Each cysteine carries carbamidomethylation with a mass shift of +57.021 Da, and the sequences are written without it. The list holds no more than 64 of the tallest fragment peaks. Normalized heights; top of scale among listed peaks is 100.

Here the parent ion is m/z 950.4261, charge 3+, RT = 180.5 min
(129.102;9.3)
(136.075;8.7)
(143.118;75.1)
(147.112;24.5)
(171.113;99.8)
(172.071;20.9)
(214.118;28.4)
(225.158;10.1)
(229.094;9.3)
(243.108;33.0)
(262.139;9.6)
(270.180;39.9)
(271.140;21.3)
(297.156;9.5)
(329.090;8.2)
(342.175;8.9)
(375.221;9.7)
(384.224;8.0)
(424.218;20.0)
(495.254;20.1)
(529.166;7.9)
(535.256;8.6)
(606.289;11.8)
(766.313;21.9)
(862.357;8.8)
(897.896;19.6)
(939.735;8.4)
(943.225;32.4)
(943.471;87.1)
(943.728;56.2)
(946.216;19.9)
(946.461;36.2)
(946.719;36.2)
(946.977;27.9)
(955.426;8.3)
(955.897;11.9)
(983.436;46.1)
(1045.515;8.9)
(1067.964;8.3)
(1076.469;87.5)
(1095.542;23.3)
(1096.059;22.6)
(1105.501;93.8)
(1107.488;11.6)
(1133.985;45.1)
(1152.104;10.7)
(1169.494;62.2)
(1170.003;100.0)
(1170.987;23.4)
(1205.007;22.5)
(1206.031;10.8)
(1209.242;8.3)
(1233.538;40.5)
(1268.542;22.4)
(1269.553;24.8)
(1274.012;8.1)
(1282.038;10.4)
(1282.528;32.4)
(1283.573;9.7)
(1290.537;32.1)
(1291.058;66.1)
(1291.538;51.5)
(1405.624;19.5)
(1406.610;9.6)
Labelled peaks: 129.102 y(1)-H2O | 136.075 Y immonium | 143.118 a(2) | 147.112 y(1) | 171.113 b(2) | 172.071 internal-NG | 214.118 internal-VN | 229.094 internal-NN | 243.108 internal-NGA | 262.139 y(2) | 270.180 b(3) | 271.140 internal-VNG | 342.175 internal-VNGA | 375.221 y(3) | 384.224 b(4) | 424.218 b(5)-NH3 | 495.254 b(6)-NH3 | 535.256 y(4) | 606.289 y(5) | 766.313 y(6) | 897.896 y(14)^2 | 983.436 y(16)^2 | 1067.964 y(17)-NH3^2 | 1076.469 y(17)^2 | 1105.501 y(9) | 1133.985 y(18)^2 | 1169.494 y(19)^2 | 1170.003 y(19)^2 M+1 | 1205.007 y(20)^2 | 1233.538 y(21)^2 | 1268.542 y(10) | 1269.553 y(10) M+1 | 1282.038 y(22)-NH3^2 | 1290.537 y(22)^2 | 1405.624 y(11)
Candidate sequences:
1) GLVNGAADWGNNFQHYPELCACLDK | firm, 99%
Formula: C124H181N35O39S2; Theoretical neutral mass: 2848.2697 Da; Protein match: Tetraspanin-8 (TSPAN8, P19075); Position in protein: 153-177

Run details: Taxon: Homo sapiens. Experimental condition: material: colorectal tissue, microdissected cells (FFPE); clinical group: normal mucosa. Fragmentation | HCD.